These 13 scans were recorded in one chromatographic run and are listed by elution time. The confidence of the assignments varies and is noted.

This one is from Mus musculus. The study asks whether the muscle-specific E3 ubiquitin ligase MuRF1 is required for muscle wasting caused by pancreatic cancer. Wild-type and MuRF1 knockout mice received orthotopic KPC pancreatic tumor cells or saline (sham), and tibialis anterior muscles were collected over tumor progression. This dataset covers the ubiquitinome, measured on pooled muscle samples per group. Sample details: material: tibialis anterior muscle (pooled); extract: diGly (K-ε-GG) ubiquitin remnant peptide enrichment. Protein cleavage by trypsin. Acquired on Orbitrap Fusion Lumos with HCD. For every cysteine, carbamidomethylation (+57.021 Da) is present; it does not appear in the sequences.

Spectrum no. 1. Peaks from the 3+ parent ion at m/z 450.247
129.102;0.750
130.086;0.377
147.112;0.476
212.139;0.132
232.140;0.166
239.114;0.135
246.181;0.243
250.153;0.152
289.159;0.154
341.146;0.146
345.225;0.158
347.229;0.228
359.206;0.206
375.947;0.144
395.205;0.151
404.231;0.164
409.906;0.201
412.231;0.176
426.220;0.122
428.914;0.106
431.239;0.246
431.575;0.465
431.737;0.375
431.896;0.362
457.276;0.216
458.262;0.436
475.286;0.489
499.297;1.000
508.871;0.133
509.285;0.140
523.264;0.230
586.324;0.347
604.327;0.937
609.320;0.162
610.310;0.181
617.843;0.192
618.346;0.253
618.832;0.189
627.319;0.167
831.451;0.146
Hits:
#1 M[+15.9949]KK[+114.0429]NLEQTVK [0.50]
#2 M[+15.9949]K[+114.0429]KNLEQTVK [0.45]
Ions assigned, taking the likeliest candidate: 129.10: y1-H2O | 130.09: y1-NH3 | 147.11: y1 | 212.14: b2-CH4SO | 246.18: y2 | 347.23: y3 | 359.21: y6^2 | 428.91: p-CH4SO^3 | 457.28: y4-H2O | 458.26: y4-NH3 | 475.29: y4 | 586.32: y5-H2O | 604.33: y5 | 831.45: y7

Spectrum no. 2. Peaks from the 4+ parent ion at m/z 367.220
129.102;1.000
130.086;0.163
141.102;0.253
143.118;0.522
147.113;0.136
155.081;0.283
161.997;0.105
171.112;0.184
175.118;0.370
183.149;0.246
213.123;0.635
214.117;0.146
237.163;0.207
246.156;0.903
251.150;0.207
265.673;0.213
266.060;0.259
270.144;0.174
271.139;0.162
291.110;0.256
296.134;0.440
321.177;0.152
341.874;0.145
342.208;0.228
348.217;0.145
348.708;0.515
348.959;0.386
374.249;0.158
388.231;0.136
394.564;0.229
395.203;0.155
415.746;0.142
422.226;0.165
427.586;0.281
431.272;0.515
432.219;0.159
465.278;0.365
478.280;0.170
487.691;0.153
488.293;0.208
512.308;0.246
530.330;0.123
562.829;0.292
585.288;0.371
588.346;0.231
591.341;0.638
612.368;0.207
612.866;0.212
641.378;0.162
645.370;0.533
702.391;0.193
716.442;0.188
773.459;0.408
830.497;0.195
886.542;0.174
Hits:
#1 K[+114.0429]VSAHIKDVKAR [0.65]
#2 KVSAHIK[+114.0429]DVKAR [0.20]
#3 KVSAHIKDVK[+114.0429]AR [0.10]
Ions assigned, taking the likeliest candidate: 175.12: y1 | 237.16: y4^2 | 246.16: y2 | 342.21: b2 | 374.25: y3 | 562.83: y10^2 | 588.35: y5 | 612.37: y11^2 | 612.87: y11^2 isotope | 716.44: y6

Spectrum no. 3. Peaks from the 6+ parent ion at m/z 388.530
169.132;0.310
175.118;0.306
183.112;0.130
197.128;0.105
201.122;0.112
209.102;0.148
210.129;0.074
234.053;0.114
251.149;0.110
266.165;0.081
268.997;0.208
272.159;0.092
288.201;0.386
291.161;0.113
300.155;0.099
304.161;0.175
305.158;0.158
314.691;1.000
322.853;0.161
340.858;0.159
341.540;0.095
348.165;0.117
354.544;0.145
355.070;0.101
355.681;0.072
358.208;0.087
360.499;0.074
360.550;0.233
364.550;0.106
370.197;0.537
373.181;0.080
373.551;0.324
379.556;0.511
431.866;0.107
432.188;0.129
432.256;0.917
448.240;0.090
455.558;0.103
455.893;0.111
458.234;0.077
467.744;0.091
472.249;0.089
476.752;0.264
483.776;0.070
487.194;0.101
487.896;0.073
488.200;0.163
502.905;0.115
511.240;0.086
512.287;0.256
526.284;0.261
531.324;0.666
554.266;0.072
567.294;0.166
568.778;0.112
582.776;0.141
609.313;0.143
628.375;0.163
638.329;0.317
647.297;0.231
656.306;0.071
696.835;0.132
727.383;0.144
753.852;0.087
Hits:
#1 EVHHK[+114.0429]NWHEVNSSPVKER [0.90]
Ions assigned: 175.12: y1 | 201.12: a2 | 210.13: y5^3 | 266.17: y4^2 | 304.16: y2 | 314.69: y5^2 | 348.17: b3-H2O | 358.21: y6^2 | 432.26: y3 | 531.32: y4 | 582.78: b8-H2O^2 | 628.38: y5 | 647.30: b9-H2O^2 | 656.31: b9^2 | 696.84: b10-H2O^2 | 753.85: b11-H2O^2

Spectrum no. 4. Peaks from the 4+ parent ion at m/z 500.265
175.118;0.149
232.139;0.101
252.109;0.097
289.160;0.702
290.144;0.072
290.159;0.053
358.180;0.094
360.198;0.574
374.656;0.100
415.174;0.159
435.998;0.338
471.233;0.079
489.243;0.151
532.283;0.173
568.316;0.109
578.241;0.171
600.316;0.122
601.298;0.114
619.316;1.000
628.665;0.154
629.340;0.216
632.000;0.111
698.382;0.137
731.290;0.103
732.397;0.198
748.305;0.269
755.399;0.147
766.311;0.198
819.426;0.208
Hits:
#1 NSRPLVK[+114.0429]KVEEDEAGGR [0.50]
#2 NSRPLVKK[+114.0429]VEEDEAGGR [0.50]
Ions assigned, taking the likeliest candidate: 175.12: y1 | 232.14: y2 | 289.16: y3 | 358.18: b3 | 360.20: y4 | 471.23: y5-H2O | 489.24: y5 | 568.32: b5 | 628.67: y16^3 | 755.40: b12^2

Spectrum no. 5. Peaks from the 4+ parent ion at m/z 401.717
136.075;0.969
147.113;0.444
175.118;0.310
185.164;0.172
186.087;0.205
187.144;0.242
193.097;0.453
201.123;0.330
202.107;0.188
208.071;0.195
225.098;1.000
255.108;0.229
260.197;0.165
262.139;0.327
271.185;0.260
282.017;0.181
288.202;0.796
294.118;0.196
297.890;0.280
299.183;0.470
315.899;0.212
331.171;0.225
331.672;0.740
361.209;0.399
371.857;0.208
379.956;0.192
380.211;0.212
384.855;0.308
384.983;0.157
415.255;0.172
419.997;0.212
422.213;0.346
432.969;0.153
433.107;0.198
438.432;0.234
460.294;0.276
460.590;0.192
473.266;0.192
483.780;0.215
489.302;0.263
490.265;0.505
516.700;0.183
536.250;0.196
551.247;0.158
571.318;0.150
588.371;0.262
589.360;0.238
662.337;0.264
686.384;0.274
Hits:
#1 SHSGKYDLQVKVDK [0.99]
Ions assigned: 136.08: immonium Y | 147.11: y1 | 225.10: b2 | 262.14: y2 | 294.12: b3-H2O | 361.21: y3 | 379.96: y13^4 | 415.26: y7^2 | 460.59: y12^3 | 489.30: y4 | 588.37: y5

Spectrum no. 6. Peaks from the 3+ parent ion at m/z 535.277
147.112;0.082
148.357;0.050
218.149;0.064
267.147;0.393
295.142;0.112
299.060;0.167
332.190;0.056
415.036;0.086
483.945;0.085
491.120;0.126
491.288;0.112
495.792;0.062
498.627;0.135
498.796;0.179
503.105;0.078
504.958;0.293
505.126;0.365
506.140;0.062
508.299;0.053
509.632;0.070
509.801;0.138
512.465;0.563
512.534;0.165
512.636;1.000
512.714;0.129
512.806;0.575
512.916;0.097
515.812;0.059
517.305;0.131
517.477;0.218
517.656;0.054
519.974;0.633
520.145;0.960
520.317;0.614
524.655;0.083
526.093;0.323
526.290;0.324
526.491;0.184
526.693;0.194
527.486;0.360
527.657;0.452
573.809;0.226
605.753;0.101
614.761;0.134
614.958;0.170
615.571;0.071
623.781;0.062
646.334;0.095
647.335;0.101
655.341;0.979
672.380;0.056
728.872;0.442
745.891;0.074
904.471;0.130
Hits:
#1 FFYK[+114.0429]EKESVNAK [0.95]
Ions assigned: 147.11: y1 | 218.15: y2 | 267.15: a2 | 295.14: b2 | 332.19: y3 | 573.81: y9^2 | 646.33: y10-H2O^2 | 647.34: y6 | 655.34: y10^2 | 728.87: y11^2 | 904.47: y8

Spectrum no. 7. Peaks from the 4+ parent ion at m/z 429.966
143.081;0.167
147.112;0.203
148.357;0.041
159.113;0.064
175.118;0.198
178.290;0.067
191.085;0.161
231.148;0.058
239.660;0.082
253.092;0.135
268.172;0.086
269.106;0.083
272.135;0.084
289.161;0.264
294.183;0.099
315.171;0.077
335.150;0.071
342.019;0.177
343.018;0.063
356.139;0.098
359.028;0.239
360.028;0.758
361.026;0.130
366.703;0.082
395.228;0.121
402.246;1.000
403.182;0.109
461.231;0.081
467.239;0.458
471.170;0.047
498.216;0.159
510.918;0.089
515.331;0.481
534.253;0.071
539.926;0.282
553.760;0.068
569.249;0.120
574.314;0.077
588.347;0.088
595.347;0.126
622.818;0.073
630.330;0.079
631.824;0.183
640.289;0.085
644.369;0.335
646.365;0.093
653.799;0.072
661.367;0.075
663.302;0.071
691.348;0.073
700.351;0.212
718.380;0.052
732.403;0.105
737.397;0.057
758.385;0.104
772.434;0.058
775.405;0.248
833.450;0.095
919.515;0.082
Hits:
#1 VSMHDEGKTHSITFK [0.99]
Ions assigned: 147.11: y1 | 159.11: a2 | 294.18: y2 | 356.14: int(SMH) | 366.70: y6^2 | 395.23: y3 | 467.24: y12^3 | 510.92: y13^3 | 539.93: y14^3 | 574.31: y10^2 | 595.35: y5 | 622.82: y11-H2O^2 | 631.82: y11^2 | 691.35: y12-H2O^2 | 700.35: y12^2 | 732.40: y6 | 833.45: y7

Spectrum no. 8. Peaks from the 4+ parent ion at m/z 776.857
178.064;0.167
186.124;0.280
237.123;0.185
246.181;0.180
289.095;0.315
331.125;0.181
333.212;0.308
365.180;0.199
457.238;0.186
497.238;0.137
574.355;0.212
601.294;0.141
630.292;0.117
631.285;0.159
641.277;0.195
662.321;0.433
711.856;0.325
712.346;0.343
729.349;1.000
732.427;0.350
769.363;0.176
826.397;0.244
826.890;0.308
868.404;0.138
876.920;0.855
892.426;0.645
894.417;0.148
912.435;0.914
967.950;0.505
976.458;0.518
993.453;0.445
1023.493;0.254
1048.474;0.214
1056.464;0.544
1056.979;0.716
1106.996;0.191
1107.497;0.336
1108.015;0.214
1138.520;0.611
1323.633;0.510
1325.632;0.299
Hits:
#1 VGKGDSGQYTCQATNDVGKDMCSAQLSVK [0.99]
Ions assigned: 186.12: int(GK) | 246.18: y2 | 289.10: int(CQ) | 331.13: int(TND) | 333.21: y3 | 365.18: b8^2 | 457.24: b5 | 497.24: b10^2 | 574.36: y5 | 601.29: b7 | 641.28: b12^2 | 662.32: y12^2 | 711.86: y13^2 | 729.35: b8 | 732.43: y7 | 769.36: y14^2 | 826.40: y15^2 | 868.40: y16-NH3^2 | 876.92: y16^2 | 892.43: b9 | 912.44: y17^2 | 967.95: y18-NH3^2 | 976.46: y18^2 | 993.45: b10 | 1023.49: y9 | 1056.46: y19^2 | 1107.00: b21^2 | 1107.50: b21^2 isotope | 1138.52: y10 | 1323.63: y12

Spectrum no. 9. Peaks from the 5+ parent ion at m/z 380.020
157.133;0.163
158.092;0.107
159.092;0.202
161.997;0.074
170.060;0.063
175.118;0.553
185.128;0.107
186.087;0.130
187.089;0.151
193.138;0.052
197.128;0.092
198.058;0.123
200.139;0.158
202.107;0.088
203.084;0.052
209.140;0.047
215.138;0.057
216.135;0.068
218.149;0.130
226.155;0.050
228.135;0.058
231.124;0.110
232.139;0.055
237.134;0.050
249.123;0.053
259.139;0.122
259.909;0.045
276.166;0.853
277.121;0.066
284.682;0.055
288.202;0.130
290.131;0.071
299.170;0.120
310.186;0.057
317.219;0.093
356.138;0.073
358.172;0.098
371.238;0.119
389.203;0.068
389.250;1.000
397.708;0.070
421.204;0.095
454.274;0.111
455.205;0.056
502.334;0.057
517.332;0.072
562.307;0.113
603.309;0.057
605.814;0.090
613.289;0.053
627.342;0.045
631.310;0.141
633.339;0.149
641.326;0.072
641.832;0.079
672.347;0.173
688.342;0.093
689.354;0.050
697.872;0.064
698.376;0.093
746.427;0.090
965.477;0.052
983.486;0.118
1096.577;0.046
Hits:
#1 LANLSKHPKFEEILTR [0.90]
Ions assigned: 157.13: a2 | 158.09: y1-NH3 | 175.12: y1 | 185.13: b2 | 186.09: int(AN) | 197.13: int(LT-H2O) | 200.14: int(NL-CO) | 215.14: int(LT) | 216.14: int(SK) | 226.16: int(PK) | 228.14: int(NL) | 259.14: y2-NH3 | 276.17: y2 | 299.17: b3 | 371.24: y3-H2O | 389.25: y3 | 502.33: y4 | 631.31: int(PKFEE) | 689.35: b12-NH3^2 | 697.87: b12^2 | 698.38: b12^2 isotope | 746.43: b7-H2O

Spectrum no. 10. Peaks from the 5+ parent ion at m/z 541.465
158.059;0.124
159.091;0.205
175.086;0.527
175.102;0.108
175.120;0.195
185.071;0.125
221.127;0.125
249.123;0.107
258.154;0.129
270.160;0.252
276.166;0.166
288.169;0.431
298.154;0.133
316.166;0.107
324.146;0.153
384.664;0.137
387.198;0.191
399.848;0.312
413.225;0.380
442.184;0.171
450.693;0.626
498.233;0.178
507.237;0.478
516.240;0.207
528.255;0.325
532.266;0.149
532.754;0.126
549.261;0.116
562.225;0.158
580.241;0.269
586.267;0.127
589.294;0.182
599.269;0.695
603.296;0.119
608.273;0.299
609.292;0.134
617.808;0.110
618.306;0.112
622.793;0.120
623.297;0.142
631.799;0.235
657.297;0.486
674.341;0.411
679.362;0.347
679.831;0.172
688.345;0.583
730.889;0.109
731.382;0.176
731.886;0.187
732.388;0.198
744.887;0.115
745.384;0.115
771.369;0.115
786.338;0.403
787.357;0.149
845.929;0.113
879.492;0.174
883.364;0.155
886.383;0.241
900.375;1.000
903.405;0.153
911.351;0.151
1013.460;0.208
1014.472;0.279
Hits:
#1 LNFLESK[+114.0429]FSLHEMLNEM[+15.9949]SEFK [0.60]
Ions assigned: 384.66: y6-H2O^2 | 442.18: y7-NH3^2 | 450.69: y7^2 | 498.23: y8-H2O^2 | 507.24: y8^2 | 657.30: y5 | 786.34: y6 | 845.93: b13^2 | 883.36: y7-NH3 | 900.38: y7 | 1013.46: y8

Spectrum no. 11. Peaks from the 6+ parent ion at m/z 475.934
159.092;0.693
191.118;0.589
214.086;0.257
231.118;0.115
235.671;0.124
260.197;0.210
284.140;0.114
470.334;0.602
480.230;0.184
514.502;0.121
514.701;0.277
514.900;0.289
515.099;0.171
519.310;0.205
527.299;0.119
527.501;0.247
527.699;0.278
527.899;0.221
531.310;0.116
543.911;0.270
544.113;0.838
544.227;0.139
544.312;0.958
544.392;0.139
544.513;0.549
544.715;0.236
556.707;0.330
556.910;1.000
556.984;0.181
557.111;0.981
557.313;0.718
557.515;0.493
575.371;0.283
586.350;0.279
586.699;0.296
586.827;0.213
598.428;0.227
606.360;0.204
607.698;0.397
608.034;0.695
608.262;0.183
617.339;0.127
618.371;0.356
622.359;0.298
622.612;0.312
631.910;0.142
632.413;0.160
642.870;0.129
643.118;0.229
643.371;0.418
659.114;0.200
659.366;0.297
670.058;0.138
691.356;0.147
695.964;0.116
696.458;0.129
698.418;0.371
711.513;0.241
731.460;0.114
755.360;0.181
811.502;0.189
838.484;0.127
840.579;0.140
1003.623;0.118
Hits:
#1 AFM[+15.9949]NVKHWPWM[+15.9949]KLYFKIKPLLK [0.90]
Ions assigned: 159.09: immonium W | 191.12: a2 | 235.67: y4^2 | 260.20: y2 | 470.33: y4 | 575.37: y9^2 | 598.43: y5 | 607.70: y14^3 | 608.03: y14^3 isotope | 631.91: y10^2 | 632.41: y10^2 isotope | 695.96: y11^2 | 711.51: y6

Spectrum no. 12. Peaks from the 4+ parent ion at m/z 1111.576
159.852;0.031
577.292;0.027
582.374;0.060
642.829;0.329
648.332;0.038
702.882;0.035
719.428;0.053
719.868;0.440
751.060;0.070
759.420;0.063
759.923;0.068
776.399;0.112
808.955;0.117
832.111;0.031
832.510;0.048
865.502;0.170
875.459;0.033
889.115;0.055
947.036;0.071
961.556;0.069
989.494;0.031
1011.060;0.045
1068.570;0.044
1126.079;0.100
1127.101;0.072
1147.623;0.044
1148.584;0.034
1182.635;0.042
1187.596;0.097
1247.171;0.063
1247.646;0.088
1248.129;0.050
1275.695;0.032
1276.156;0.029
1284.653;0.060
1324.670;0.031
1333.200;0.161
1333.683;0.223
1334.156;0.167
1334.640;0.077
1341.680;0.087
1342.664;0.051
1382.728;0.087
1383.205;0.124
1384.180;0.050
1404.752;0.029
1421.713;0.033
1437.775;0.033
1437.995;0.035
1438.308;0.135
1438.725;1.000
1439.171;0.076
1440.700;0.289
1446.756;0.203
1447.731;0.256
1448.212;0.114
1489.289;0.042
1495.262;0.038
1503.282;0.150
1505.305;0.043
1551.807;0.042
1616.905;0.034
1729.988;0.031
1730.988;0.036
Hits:
#1 RLQAIHLEGEKEIVIYQDDLEGDVQIPGPPTNVQASEVSR [0.99]
Ions assigned: 577.29: y5 | 582.37: b5 | 642.83: y12^2 | 648.33: y6 | 702.88: b12^2 | 719.43: b6 | 719.87: y14^2 | 751.06: b19^3 | 759.42: b13^2 | 759.92: b13^2 isotope | 776.40: y7 | 808.96: b14^2 | 832.51: b7 | 865.50: b15^2 | 875.46: y8 | 889.12: b23^3 | 947.04: b16^2 | 961.56: b8 | 989.49: y9 | 1011.06: b17^2 | 1068.57: b18^2 | 1126.08: b19^2 | 1147.62: b10 | 1182.64: b20^2 | 1187.60: y11 | 1247.17: b21^2 | 1275.70: b11 | 1284.65: y12 | 1324.67: y13-NH3 | 1333.20: b23^2 | 1341.68: y13 | 1382.73: b24^2 | 1404.75: b12 | 1421.71: y14-NH3 | 1438.73: y14 | 1446.76: b25^2 | 1503.28: b26^2 | 1551.81: y15 | 1616.91: b14 | 1729.99: b15 | 1730.99: b15 isotope

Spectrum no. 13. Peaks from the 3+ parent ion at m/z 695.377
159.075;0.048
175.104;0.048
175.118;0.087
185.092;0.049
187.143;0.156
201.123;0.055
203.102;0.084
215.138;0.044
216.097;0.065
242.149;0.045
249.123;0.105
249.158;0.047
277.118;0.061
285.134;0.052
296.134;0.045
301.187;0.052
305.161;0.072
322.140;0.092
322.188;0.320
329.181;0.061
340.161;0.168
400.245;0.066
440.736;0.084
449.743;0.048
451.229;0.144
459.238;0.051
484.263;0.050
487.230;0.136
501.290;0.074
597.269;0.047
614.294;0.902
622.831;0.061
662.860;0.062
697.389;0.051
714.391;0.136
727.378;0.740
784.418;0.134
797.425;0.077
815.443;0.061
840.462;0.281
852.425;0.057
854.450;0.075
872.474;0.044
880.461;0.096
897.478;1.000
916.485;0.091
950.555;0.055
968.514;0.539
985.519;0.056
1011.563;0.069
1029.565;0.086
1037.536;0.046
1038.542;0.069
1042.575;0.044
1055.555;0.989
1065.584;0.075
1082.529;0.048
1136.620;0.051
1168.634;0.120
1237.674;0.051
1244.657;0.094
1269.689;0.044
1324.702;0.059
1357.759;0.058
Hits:
#1 TTHFKVTTISAGLIYEFR [0.99]
Ions assigned: 159.08: int(SA) | 175.12: y1 | 185.09: b2-H2O | 187.14: int(TI-CO) | 201.12: int(VT) | 203.10: b2 | 215.14: int(TI) | 216.10: int(SAG) | 242.15: int(AGL) | 249.12: int(EF-CO) | 277.12: int(EF) | 285.13: int(HF) | 305.16: y2-NH3 | 322.19: y2 | 329.18: int(ISAG) | 340.16: b3 | 440.74: y7-NH3^2 | 449.74: b8-H2O^2 | 451.23: y3 | 459.24: a4 | 487.23: b4 | 597.27: y4-NH3 | 614.29: y4 | 622.83: b12^2 | 714.39: b6 | 727.38: y5 | 797.43: b7-H2O | 815.44: b7 | 840.46: y6 | 880.46: y7-NH3 | 897.48: y7 | 916.49: b8 | 968.51: y8 | 1011.56: b9-H2O | 1029.57: b9 | 1037.54: y9-H2O | 1038.54: y9-NH3 | 1055.56: y9 | 1168.63: y10 | 1244.66: b12 | 1269.69: y11 | 1357.76: b13